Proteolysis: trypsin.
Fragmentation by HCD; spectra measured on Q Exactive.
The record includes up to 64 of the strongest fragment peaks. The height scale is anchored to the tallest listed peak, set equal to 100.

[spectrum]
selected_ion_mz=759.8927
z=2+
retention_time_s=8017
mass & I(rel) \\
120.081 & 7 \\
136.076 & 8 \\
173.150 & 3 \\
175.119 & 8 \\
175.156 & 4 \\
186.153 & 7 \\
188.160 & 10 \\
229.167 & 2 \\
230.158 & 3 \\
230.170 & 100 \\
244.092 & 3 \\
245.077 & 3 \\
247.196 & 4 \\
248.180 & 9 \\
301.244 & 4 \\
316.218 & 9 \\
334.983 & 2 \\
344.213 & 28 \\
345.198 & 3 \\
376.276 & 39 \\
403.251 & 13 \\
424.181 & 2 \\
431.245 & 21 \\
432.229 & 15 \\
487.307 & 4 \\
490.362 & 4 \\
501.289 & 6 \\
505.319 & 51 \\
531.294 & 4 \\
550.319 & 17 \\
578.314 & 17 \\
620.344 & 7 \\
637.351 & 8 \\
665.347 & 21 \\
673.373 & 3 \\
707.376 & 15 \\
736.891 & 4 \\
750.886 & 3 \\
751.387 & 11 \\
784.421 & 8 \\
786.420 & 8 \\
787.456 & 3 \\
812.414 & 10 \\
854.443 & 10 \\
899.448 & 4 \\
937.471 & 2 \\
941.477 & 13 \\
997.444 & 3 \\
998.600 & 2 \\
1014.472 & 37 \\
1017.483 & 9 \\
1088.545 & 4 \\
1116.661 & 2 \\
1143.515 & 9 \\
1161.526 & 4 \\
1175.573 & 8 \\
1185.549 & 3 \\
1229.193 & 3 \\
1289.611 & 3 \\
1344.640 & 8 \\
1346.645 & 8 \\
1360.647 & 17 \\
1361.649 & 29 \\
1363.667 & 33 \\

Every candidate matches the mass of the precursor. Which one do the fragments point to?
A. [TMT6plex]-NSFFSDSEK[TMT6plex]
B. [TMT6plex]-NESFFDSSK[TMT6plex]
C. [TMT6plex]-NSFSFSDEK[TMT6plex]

C

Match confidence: firm
Annotation: 376.276 is y(1) +K[TMT6plex], 505.319 is y(2) +E, 620.344 is y(3) +D, 707.376 is y(4) +S, 854.443 is y(5) +F, 941.477 is y(6) +S, 1088.545 is y(7) +F, 1175.573 is y(8) +S, 344.213 is b(1) +[TMT6plex]-N, 431.245 is b(2) +S, 578.314 is b(3) +F, 665.347 is b(4) +S, 812.414 is b(5) +F, 899.448 is b(6) +S, 1014.472 is b(7) +D, 1143.515 is b(8) +E, 487.307 is y(2)-H2O, 997.444 is b(7)-NH3, 316.218 is a(1), 403.251 is a(2), 550.319 is a(3), 637.351 is a(4), 784.421 is a(5), 750.886 is parent-H2O(2+), 751.387 is parent-NH3(2+), 245.077 is DE internal, 120.081 is immonium F, 230.170 is whole tag